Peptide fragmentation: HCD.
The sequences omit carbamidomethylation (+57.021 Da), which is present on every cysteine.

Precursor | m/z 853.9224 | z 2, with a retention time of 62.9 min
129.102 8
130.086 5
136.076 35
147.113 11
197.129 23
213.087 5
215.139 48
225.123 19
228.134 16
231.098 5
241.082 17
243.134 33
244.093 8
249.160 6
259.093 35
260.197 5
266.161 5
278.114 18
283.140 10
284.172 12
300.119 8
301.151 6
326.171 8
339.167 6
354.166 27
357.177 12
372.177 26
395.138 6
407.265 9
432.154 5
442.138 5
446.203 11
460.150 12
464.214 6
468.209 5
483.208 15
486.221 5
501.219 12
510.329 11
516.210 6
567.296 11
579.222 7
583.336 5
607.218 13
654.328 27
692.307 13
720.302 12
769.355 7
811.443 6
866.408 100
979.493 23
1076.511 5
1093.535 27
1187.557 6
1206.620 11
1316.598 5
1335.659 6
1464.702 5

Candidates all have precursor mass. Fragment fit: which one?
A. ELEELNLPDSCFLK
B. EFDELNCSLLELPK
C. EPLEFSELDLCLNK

A; ELEELNLPDSCFLK. The counts of b and y ions that match are 15 for A, 1 for B and 1 for C.

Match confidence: 0.99
Fragment annotation: 129.102 (y1-H2O); 130.086 (y1-NH3); 147.113 (y1); 213.087 (PD internal); 215.139 (a2); 225.123 (b2-H2O); 228.134 (LN internal); 231.098 (EE-CO internal); 241.082 (EE-H2O internal); 243.134 (b2); 259.093 (EE internal); 260.197 (y2); 300.119 (PDS internal); 326.171 (LPD internal); 339.167 (ELN-H2O internal); 354.166 (b3-H2O); 357.177 (ELN internal); 372.177 (b3); 395.138 (SCF internal); 407.265 (y3); 460.150 (PDSC internal); 483.208 (b4-H2O); 486.221 (EELN internal); 501.219 (b4); 567.296 (y4); 607.218 (PDSCF internal); 654.328 (y5); 720.302 (PDSCFL internal); 769.355 (y6); 866.408 (y7); 979.493 (y8); 1076.511 (y9-NH3); 1093.535 (y9); 1206.620 (y10); 1335.659 (y11); 1464.702 (y12)